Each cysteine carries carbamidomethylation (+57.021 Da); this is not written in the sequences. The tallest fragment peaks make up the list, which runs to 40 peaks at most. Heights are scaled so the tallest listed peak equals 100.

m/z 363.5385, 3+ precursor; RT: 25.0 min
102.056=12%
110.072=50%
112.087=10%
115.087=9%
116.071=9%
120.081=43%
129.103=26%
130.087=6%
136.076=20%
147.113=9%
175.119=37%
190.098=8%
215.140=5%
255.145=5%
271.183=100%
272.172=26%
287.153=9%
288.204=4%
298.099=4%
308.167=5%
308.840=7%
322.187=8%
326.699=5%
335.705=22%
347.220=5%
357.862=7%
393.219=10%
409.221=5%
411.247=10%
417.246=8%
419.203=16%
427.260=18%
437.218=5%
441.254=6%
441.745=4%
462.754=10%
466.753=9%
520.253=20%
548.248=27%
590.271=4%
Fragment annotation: 102.056 imm. E, 112.087 imm. R-NH3, 120.081 imm. F, 175.119 y1, 255.145 y2-NH3, 271.183 y4²⁺, 272.172 y2, 287.153 b2-NH3, 326.699 y5-H2O²⁺, 335.705 y5²⁺, 357.862 prec-NH3³⁺, 393.219 y6²⁺, 409.221 b6²⁺, 411.247 y3-NH3, 419.203 b3, 462.754 y7-NH3²⁺, 520.253 a4, 548.248 b4
First choice: FRDEIRPR
How sure: 99%
Formula: C47H77N17O13
Precursor error: +4.6 ppm
Share of listed intensity explained: 62%
Backbone bonds with an ion: 5 of 7
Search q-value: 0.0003
Observed mass: 1087.594 Da
Order taken from the database: F1-R2, I5-R6

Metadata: Digestion protease: trypsin. Instrument: Q Exactive (fragmentation by HCD).